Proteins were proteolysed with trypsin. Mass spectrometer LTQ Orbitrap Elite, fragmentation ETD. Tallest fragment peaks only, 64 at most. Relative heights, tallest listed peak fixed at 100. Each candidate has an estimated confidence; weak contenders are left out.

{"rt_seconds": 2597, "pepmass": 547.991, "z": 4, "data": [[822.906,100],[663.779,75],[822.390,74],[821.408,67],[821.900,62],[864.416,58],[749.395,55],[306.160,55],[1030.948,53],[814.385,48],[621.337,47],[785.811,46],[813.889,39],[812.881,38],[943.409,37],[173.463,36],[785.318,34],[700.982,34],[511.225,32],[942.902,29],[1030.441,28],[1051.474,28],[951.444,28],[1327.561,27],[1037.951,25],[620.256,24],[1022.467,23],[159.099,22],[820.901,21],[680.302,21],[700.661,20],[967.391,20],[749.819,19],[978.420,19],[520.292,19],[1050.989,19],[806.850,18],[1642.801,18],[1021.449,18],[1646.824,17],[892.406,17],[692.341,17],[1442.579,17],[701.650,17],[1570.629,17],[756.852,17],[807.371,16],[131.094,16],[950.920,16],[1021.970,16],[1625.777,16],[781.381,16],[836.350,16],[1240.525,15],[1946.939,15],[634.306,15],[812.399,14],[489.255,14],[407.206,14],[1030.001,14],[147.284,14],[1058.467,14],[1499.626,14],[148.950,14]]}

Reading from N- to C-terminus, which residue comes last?
Lysine [K].

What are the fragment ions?
- 663.779: z11^2
- 864.416: c7
- 749.395: c6
- 306.160: c2
- 1030.948: c17^2 M+1
- 621.337: c5
- 943.409: z16^2 M+1
- 785.318: z13^2
- 942.902: z16^2
- 1030.441: c17^2
- 951.444: c8
- 620.256: z10^2
- 749.819: c13^2
- 520.292: c4
- 692.341: z5
- 1442.579: z12+H
- 1570.629: z13+H
- 131.094: z1
- 407.206: c3

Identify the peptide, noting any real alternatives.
{"KC[Carbamidomethyl]TLTQDSQC[Carbamidomethyl]SDGLC[Carbamidomethyl]C[Carbamidomethyl]KK": 0.99}